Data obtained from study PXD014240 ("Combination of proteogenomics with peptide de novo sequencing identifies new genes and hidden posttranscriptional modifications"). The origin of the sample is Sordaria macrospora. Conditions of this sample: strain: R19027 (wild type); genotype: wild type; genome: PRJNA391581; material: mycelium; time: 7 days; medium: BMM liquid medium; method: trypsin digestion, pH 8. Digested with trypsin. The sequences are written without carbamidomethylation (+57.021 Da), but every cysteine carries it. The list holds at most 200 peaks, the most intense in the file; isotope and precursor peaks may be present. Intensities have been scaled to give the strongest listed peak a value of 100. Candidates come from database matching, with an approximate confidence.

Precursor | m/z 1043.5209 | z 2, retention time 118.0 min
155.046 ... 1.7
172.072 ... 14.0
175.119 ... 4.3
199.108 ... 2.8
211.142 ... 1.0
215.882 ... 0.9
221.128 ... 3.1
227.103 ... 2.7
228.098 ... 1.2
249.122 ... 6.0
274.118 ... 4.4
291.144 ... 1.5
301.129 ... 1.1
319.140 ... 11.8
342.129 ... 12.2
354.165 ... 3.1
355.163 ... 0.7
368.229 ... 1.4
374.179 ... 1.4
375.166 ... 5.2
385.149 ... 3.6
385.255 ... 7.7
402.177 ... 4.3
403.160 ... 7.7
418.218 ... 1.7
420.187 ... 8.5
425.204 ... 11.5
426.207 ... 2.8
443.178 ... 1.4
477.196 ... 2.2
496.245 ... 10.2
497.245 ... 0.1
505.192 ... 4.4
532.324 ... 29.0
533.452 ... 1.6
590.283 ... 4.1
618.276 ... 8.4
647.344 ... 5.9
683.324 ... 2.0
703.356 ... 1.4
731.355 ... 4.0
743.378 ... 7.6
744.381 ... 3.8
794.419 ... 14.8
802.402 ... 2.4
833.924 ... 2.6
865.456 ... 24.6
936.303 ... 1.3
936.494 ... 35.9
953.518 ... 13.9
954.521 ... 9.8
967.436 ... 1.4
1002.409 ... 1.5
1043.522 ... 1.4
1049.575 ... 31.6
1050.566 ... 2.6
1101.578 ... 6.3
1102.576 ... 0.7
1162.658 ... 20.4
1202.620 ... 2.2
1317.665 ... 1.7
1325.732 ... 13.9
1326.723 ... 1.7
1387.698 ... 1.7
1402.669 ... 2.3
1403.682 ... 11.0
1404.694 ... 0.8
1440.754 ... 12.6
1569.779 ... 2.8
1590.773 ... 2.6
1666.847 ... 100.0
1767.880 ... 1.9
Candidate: GNFTPEDYLLAAFDFPLR, 0.99
Elemental formula: C99H140N22O28
Calculated mass: 2085.0207 Da
Explained intensity: 75%
Bonds covered: 15 of 17
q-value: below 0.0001
Protein match: E3 ubiquitin-protein ligase (SMACR_02955, A0A8S8ZUU7)
Location: 897-914
Identified fragments: 175.119 [y(1)] | 385.255 [y(3)] | 532.324 [y(4)] | 647.344 [y(5)] | 794.419 [y(6)] | 865.456 [y(7)] | 936.494 [y(8)] | 1049.575 [y(9)] | 1162.658 [y(10)] | 1325.732 [y(11)] | 1440.754 [y(12)] | 1569.779 [y(13)] | 1666.847 [y(14)] | 833.924 [y(14)^2] | 1767.880 [y(15)] | 172.072 [b(2)] | 319.140 [b(3)] | 420.187 [b(4)] | 368.229 [y(3)-NH3] | 155.046 [b(2)-NH3] | 301.129 [b(3)-H2O] | 402.177 [b(4)-H2O] | 403.160 [b(4)-NH3] | 291.144 [a(3)] | 1043.522 [prec^2] | 199.108 [internal TP] | 211.142 [internal PL] | 221.128 [internal FT-CO] | 227.103 [internal PE] | 249.122 [internal FT] | 342.129 [internal PED] | 443.178 [internal TPED] | 505.192 [internal PEDY] | 618.276 [internal PEDYL]